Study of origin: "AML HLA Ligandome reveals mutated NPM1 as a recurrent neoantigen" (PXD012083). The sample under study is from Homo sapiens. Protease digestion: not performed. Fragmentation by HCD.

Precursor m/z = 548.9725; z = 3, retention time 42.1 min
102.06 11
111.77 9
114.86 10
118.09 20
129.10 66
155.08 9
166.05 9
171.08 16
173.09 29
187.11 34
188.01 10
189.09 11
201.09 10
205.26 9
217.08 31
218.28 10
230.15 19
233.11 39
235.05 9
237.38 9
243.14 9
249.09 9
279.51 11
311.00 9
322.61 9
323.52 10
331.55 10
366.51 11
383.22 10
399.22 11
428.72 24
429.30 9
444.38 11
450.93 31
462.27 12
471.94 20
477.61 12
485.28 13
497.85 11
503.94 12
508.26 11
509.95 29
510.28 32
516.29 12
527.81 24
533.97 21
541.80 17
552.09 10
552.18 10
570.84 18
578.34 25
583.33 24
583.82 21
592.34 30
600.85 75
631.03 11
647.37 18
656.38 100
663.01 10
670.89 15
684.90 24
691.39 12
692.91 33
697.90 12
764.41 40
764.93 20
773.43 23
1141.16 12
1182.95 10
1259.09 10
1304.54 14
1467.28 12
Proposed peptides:
  EATRQNRIITKTDV	99%
PTMs: none
Calculated mass: 1643.8955 Da
Bonds covered: 7 of 13
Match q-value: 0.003
Source protein: Structural maintenance of chromosomes flexible hinge domain-containing protein 1 (SMCHD1, A6NHR9)
Position in protein: 1992-2005
Neutral mass: 1643.896 Da
Residues whose order the peaks leave open: E1-A2, T3-R7
Marked peaks:
118.09	y(1) +V
233.11	y(2) +D
201.09	b(2) +EA
428.72	b(7)^2+
541.80	b(9)^2+ +II
592.34	b(10)^2+ +T
656.38	b(11)^2+ +K
764.41	b(13)^2+ +TD
583.33	b(10)-H2O^2+
583.82	b(10)-NH3^2+
647.37	b(11)-H2O^2+
697.90	b(12)-H2O^2+
102.06	a(1)
173.09	a(2)